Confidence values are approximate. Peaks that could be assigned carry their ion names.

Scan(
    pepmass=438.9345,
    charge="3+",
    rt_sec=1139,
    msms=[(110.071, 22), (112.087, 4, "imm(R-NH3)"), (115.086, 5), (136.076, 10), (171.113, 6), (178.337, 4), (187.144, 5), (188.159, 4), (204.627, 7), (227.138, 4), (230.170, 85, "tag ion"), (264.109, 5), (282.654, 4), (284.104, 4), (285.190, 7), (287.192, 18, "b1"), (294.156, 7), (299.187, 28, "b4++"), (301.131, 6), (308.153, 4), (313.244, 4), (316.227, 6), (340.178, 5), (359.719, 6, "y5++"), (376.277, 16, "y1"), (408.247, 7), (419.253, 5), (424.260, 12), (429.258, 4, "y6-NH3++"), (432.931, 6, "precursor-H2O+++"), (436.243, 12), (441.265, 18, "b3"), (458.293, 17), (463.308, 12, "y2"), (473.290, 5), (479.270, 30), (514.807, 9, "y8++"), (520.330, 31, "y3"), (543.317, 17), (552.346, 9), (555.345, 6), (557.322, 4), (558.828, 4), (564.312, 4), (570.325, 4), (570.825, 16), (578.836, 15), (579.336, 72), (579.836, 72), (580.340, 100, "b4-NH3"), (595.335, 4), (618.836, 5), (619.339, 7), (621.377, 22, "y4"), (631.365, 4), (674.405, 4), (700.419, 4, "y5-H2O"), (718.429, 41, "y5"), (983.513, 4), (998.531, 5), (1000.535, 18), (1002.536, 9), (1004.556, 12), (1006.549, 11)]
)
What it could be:
- [TMT6plex]-GPGRPTGSK[TMT6plex] (near certain)
Precursor mass error: -0.3 ppm | Matched intensity: 44% | Backbone bonds with an ion: 7 of 8 | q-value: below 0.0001 | Order not shown by the fragments: P2-G3

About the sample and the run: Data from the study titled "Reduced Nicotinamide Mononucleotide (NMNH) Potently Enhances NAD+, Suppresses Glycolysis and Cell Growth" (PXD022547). Sample species: Homo sapiens. The protease used was trypsin. Spectra were acquired by HCD fragmentation; the instrument was Orbitrap Fusion Lumos.